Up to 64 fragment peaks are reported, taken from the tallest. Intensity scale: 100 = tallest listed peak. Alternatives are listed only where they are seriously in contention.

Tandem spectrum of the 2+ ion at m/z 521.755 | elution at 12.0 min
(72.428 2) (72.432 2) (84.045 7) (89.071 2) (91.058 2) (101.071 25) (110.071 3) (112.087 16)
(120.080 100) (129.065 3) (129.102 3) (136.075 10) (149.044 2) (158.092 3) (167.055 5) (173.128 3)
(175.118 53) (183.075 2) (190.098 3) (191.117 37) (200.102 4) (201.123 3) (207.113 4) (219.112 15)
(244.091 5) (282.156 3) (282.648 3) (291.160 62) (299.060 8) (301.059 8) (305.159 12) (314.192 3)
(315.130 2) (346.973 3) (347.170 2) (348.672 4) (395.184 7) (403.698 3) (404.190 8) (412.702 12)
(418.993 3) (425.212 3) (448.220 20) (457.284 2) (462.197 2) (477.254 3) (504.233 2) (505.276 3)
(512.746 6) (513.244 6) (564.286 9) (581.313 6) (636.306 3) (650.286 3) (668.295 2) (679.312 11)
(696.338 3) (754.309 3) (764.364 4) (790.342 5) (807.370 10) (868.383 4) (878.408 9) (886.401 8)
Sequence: FAQDSYRR, confident
Mods: none
Formula: C45H67N15O14
Calculated mass: 1041.4992 Da
Intensity explained: 80%
Bonds covered: 5 of 7
Source protein: Pyruvate, phosphate dikinase (ppdK, A0A0K2GF53)
Protein positions: 133-140
Observed mass: 1041.495 Da
Labelled peaks:
(72.428 2)(none) (72.432 2)(none) (84.045 7)(Imm-Q-NH3) (89.071 2)(none) (91.058 2)(none) (101.071 25)(Imm-Q) (110.071 3)(none) (112.087 16)(Imm-R-NH3)
(120.080 100)(Imm-F) (129.065 3)(none) (129.102 3)(none) (136.075 10)(Imm-Y) (149.044 2)(none) (158.092 3)(y1-NH3) (167.055 5)(none) (173.128 3)(none)
(175.118 53)(y1) (183.075 2)(none) (190.098 3)(none) (191.117 37)(a2) (200.102 4)(internal AQ) (201.123 3)(none) (207.113 4)(none) (219.112 15)(b2)
(244.091 5)(internal QD) (282.156 3)(y4-H2O^2+) (282.648 3)(y4-NH3^2+) (291.160 62)(y4^2+) (299.060 8)(none) (301.059 8)(none) (305.159 12)(none) (314.192 3)(y2-NH3)
(315.130 2)(internal AQD) (346.973 3)(none) (347.170 2)(b3) (348.672 4)(y5^2+) (395.184 7)(none) (403.698 3)(y6-H2O^2+) (404.190 8)(y6-NH3^2+) (412.702 12)(y6^2+)
(418.993 3)(none) (425.212 3)(none) (448.220 20)(y7^2+) (457.284 2)(none) (462.197 2)(b4) (477.254 3)(y3-NH3) (504.233 2)(none) (505.276 3)(none)
(512.746 6)(p-H2O^2+) (513.244 6)(p-NH3^2+) (564.286 9)(y4-NH3) (581.313 6)(y4) (636.306 3)(none) (650.286 3)(none) (668.295 2)(none) (679.312 11)(y5-NH3)
(696.338 3)(y5) (754.309 3)(none) (764.364 4)(none) (790.342 5)(none) (807.370 10)(y6-NH3) (868.383 4)(b7) (878.408 9)(y7-NH3) (886.401 8)(none)

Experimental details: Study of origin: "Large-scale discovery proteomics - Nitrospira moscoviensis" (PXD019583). The sample material stems from Nitrospira moscoviensis. Conditions of this sample: run type: fraction series; strain: M-1; genome: NZ_CP011801.1; material: cells; medium: NOB mineral salts medium with nitrite; setting: membrane bioreactor, steady state; extract: soluble protein fraction, high pH reversed-phase fractionated; fraction: high pH fraction 3. The protein sample was treated with trypsin for digestion. Spectra were acquired on Q Exactive.